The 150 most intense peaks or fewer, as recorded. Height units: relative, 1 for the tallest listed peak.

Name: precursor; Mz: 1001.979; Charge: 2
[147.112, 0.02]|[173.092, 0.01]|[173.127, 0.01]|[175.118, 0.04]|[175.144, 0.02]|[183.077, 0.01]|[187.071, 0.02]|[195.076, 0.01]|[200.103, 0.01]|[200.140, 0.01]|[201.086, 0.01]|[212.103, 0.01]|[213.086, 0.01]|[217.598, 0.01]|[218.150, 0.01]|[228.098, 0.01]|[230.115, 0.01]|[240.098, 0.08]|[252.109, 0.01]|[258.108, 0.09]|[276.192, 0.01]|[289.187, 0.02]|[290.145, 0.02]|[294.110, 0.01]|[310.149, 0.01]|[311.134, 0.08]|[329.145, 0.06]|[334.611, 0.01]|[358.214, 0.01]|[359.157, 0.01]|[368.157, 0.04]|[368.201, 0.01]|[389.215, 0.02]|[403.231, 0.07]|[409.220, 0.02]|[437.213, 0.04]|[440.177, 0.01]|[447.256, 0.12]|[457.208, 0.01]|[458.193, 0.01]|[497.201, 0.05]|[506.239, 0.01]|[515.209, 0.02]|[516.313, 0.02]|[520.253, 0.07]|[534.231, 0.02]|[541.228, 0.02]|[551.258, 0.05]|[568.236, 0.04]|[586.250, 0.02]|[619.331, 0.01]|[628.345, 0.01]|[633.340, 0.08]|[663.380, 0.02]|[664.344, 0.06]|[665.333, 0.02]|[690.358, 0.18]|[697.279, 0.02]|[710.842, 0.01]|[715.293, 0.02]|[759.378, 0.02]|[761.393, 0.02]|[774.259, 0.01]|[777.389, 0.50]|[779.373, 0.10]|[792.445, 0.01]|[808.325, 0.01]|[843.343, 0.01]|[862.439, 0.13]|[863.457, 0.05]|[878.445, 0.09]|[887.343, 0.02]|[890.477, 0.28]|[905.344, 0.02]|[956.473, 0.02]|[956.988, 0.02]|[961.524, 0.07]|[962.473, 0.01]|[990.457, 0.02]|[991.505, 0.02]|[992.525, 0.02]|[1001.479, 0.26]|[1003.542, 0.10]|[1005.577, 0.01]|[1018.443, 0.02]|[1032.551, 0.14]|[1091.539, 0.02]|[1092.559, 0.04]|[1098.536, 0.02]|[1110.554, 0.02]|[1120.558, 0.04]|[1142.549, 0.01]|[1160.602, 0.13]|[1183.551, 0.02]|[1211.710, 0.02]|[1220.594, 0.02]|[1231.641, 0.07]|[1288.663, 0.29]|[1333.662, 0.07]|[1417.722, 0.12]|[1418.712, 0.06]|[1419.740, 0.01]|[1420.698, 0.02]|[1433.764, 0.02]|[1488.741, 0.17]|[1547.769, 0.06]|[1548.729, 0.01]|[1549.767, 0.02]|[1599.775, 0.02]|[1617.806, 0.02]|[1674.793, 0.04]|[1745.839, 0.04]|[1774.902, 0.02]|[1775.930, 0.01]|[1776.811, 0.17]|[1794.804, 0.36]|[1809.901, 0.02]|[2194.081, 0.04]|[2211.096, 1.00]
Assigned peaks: {"175.12": "y1", "230.12": "a2", "240.10": "b2-H2O", "258.11": "b2", "290.15": "y2", "311.13": "b3-H2O", "329.15": "b3", "368.16": "b4-H2O", "389.22": "y3", "497.20": "b5-H2O", "515.21": "b5", "520.25": "y4", "568.24": "b6-H2O", "586.25": "b6", "633.34": "y5", "697.28": "b7-H2O", "715.29": "b7", "761.39": "y6", "843.34": "b9", "862.44": "y7", "961.52": "y8", "1032.55": "y9", "1160.60": "y10", "1231.64": "y11", "1288.66": "y12", "1417.72": "y13", "1488.74": "y14", "1599.78": "y15-H2O", "1617.81": "y15", "1674.79": "y16", "1745.84": "y17"}
What it could be: {"EQAGEAEGAQAVTQLMVDR": 0.99}
Mods: none; Chemical formula: C81H135N25O32S; Calculated mass: 2001.9426 Da; Cleavages seen: 17 of 18; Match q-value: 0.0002; Taxon: Homo sapiens; Observed mass: 2001.943 Da; Order taken from the database: E1-Q2

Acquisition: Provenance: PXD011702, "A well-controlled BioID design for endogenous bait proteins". Origin (species): Homo sapiens. Sample details: strain: HCT116; material: cells; treatment: doxorubicin and biotin; dose: doxorubicin 1 µM; biotin 50 µM; time: 24 h; medium: McCoy's 5A with dialyzed FBS; extract: streptavidin enrichment of biotinylated proteins. Digestion protease: trypsin. Instrument used: Q Exactive. Processing: isotope clusters collapsed and converted to charge 1; other peaks left as measured.